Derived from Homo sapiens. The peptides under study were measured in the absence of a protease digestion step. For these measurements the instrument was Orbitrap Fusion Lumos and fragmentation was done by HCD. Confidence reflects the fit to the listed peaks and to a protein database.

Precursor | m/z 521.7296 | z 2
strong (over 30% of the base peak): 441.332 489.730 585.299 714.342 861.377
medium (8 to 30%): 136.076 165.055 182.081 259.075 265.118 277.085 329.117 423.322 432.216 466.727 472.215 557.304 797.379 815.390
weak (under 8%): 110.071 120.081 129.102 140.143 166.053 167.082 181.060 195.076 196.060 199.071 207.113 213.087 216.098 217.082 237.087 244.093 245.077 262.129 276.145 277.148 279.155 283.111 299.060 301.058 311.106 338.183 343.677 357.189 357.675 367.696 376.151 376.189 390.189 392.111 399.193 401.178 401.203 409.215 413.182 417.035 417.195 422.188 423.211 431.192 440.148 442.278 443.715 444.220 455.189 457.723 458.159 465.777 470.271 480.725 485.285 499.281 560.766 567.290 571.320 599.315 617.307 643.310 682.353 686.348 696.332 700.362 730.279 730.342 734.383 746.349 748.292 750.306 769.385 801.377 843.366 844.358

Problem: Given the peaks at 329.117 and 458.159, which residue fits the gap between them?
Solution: Measured gap 129.042 versus residue mass 129.043: a match to glutamate (E).

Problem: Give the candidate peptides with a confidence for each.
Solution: DERAIEM(ox)Y (confidence 99%)

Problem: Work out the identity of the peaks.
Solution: 714.342 is b6+, 489.730 is prec-CH4SO++, 861.377 is b7+, 585.299 is b5+, 136.076 is imm Y, 182.081 is y1+, 329.117 is y2+, 557.304 is a5+, 797.379 is b7-CH4SO+, 472.215 is b4+, 265.118 is y2-CH4SO+, 686.348 is a6+, 217.082 is a2+, 401.178 is b3+, 470.271 is internal ERAI, 357.675 is b6++, 431.192 is b7++, 245.077 is b2+, 843.366 is b7-H2O+, 444.220 is a4+, 422.188 is b7-H2O++, 696.332 is b6-H2O+, 440.148 is y3-H2O+, 458.159 is y3+, 734.383 is y6-CH4SO+, 311.106 is y2-H2O+, 567.290 is b5-H2O+, 844.358 is b7-NH3+, 357.189 is internal ERA, 455.189 is b4-NH3+

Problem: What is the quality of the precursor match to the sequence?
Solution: The error is +0.9 ppm, given a calculated m/z of 521.7291.

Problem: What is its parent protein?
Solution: Phosducin-like protein 3 (PDCL3, Q9H2J4), residues 67 to 74.

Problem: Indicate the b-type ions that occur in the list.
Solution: b2, b3, b4, b5, b6 and b7.